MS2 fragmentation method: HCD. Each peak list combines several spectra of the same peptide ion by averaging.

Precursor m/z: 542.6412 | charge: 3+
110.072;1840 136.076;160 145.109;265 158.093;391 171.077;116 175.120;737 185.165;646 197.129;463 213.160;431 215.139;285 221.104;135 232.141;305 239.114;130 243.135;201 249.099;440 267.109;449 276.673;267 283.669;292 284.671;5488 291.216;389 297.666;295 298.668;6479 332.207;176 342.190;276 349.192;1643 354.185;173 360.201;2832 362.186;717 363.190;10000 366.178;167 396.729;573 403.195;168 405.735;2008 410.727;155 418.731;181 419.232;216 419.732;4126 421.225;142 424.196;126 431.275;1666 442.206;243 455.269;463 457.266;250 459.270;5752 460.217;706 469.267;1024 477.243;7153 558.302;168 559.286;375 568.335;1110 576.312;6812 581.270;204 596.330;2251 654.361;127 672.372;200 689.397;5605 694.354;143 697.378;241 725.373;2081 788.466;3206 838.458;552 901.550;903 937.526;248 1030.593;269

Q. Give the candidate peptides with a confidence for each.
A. {"(itraq4)-SQVHEIVLVGGSTR": "secure, 99%"}

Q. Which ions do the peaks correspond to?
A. 175.120: y1, 477.243: y5, 576.312: y6, 689.397: y7, 788.466: y8, 901.550: y9, 1030.593: y10, 232.141: b1, 360.201: b2, 459.270: b3, 596.330: b4, 298.668: b4^2, 725.373: b5, 838.458: b6, 419.732: b6^2, 937.526: b7, 469.267: b7^2, 158.093: y1-NH3, 403.195: y4-NH3, 460.217: y5-NH3, 558.302: y6-H2O, 559.286: y6-NH3, 672.372: y7-NH3, 342.190: b2-H2O, 354.185: b5-H2O^2, 410.727: b6-H2O^2, 332.207: a2, 431.275: a3, 568.335: a4, 697.378: a5, 185.165: internal-IV-CO, 213.160: internal-IV, 215.139: internal-EI-CO, 239.114: internal-HE-CO, 243.135: internal-EI, 249.099: internal-HE-H2O, 267.109: internal-HE, 366.178: internal-VHE, 110.072: immonium H, 145.109: whole tag